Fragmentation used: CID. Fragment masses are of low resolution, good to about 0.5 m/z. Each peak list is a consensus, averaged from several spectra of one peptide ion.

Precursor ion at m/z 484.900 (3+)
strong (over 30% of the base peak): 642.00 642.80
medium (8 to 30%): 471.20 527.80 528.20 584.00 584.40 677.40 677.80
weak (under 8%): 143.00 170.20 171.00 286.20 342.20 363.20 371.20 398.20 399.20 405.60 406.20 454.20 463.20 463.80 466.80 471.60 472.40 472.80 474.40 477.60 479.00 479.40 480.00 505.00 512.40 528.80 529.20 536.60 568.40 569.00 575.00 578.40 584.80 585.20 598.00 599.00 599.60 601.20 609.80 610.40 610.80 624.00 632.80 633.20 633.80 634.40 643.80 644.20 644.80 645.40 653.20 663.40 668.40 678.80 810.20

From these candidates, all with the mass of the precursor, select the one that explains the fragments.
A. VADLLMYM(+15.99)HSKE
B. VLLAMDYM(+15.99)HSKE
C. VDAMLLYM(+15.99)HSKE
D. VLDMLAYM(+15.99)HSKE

The answer is A, VADLLMYM(+15.99)HSKE.

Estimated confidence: 95%
Peaks accounted for:
642.00 → y10 2+
677.40 → y11 2+
527.80 → y8 2+
584.00 → y9 2+
471.20 → y7 2+
512.40 → b5
286.20 → b3
399.20 → b4